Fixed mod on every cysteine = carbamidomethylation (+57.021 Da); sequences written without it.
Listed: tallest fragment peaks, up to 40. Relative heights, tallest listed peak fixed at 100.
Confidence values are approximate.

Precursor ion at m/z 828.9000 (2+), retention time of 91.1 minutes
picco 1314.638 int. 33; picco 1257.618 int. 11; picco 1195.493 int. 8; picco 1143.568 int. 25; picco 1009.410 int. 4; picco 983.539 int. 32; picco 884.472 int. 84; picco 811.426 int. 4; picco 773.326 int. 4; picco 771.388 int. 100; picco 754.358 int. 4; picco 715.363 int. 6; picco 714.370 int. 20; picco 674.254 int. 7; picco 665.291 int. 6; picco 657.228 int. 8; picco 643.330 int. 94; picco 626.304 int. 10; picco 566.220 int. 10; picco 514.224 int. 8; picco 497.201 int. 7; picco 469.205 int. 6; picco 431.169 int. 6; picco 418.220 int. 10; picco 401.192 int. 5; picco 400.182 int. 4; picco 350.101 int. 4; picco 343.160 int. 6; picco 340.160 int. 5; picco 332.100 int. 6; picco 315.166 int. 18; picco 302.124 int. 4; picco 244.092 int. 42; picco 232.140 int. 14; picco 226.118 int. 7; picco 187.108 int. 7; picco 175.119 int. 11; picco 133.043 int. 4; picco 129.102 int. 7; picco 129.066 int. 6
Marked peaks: 175.12: y1+, 232.14: y2+, 418.22: y3+, 643.33: y5+, 714.37: y6+, 771.39: y7+, 884.47: y8+, 983.54: y9+, 1143.57: y10+, 1257.62: y11+, 1314.64: y12+, 129.07: b2+, 244.09: b3+, 343.16: b4+, 400.18: b5+, 514.22: b6+, 674.25: b7+, 773.33: b8+, 401.19: y3-NH3+, 626.30: y5-NH3+, 754.36: y7-NH3+, 497.20: b6-NH3+, 657.23: b7-NH3+, 315.17: a4+, 226.12: int(PQ), 332.10: int(GNC), 431.17: int(VGNC), 133.04: imm C(cam)
Putative peptide: AGDVGNCVLGAPQWGR
Reliability: 0.99
Also possible: none
PTMs: only the fixed ones
Mass error: +1.0 ppm
Share of listed intensity explained: 89%
Cleavages seen: 13 of 15
Source protein: Raftlin (Rftn1, Q6A0D4)
Residues: 490-505
Precursor neutral mass: 1655.785 Da
Order not shown by the fragments: A1-G2, P12-Q13

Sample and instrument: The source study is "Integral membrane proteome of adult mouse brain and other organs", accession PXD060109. This one is from Mus musculus. Conditions of this sample: genotype: wild type; material: spleen; extract: integral membrane fraction (carbonate-extracted); time: adult. Enzyme used for proteolysis: trypsin.